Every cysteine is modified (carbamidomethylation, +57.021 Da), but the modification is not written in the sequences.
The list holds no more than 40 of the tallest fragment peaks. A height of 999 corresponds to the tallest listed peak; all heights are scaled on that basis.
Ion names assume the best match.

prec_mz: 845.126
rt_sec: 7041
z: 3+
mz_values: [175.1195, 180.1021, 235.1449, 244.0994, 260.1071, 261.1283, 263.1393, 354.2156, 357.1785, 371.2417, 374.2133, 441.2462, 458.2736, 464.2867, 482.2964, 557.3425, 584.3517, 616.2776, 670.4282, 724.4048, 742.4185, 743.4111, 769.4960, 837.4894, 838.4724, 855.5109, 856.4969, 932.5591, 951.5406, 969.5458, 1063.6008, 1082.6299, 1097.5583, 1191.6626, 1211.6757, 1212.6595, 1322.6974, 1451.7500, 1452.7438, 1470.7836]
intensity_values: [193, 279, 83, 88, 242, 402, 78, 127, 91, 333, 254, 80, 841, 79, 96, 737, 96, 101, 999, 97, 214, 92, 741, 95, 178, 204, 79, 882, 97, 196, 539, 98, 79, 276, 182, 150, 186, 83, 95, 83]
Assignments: 670.43 is y6 | 932.56 is y8 | 458.27 is y4 | 769.50 is y7 | 557.34 is y5 | 1063.60 is y9 | 261.13 is b2 | 371.24 is y3 | 1191.66 is y10 | 374.21 is b3 | 260.11 is MQ internal | 742.42 is b7 | 855.51 is b8 | 969.55 is b10 | 175.12 is y1 | 1322.70 is y11 | 1211.68 is b12 | 354.22 is y3-NH3 | 1082.63 is b11 | 951.54 is b10-H2O | 724.40 is b7-H2O | 482.30 is PLGTI internal | 584.35 is b5 | 1452.74 is y12 isotope | 837.49 is b8-H2O | 357.18 is GGLE internal | 1470.78 is b14 | 235.14 is YV-CO internal | 1451.75 is y12 | 441.25 is y4-NH3 | 263.14 is YV internal
Candidate peptides:
- LM(+15.99)LPLGTIGGLEMQMYVIVSPVR - very strong, 99%
Elemental formula: C114H193N27O31S3 | Calculated mass: 2532.3518 Da | Explained intensity: 89% | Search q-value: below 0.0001 | Precursor neutral mass: 2532.356 Da | Order not shown by the fragments: L1-M2, P4-L5, G6-T7, P21-V22

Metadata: The specimen is from Bombyx mori. Sample details: material: whole animal; time: pupa, day 3 post-pupation; stage: pupa. Cleaved with trypsin. The peptide ions were fragmented by HCD; the mass spectrometer was Orbitrap Exploris 480.